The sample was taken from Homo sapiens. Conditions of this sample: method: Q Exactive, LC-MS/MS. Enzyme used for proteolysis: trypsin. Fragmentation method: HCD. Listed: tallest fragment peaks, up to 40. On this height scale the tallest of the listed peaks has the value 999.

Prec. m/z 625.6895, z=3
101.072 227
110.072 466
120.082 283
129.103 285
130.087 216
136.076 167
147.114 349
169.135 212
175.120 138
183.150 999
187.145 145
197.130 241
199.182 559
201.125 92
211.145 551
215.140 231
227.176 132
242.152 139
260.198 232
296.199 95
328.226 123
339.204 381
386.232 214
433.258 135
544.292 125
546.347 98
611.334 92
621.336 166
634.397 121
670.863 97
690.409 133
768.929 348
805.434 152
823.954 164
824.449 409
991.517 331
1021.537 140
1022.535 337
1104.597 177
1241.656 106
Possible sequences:
1) PLQPVVHIWDSETLLK (0.99)
Formula: C88H139N21O24; Monoisotopic mass: 1874.0302 Da; Mass error: +8.8 ppm; Cleavages seen: 11 of 15; Source protein: Echinoderm microtubule-associated protein-like 3 (EML3, Q32P44); Location: 334-349; Order not shown by the fragments: P1-L2, P4-V5, S11-T13
Peak labels: immonium Q = 101.072; immonium H = 110.072; y1-H2O = 129.103; y1-NH3 = 130.087; y1 = 147.114; internal-PV-CO = 169.135; a2 = 183.150; y3^2 = 187.145; internal-PV = 197.130; internal-LL-CO = 199.182; b2 = 211.145; internal-TL = 215.140; internal-LL = 227.176; internal-LQ = 242.152; y2 = 260.198; internal-PVV = 296.199; internal-TLL = 328.226; b3 = 339.204; b7^2 = 386.232; internal-PVVH = 433.258; y9-NH3^2 = 544.292; y10^2 = 621.336; b6 = 634.397; y11^2 = 670.863; y6 = 690.409; y13^2 = 768.929; y7 = 805.434; y14-H2O^2 = 823.954; y14-NH3^2 = 824.449; y8 = 991.517; y9 = 1104.597; y10 = 1241.656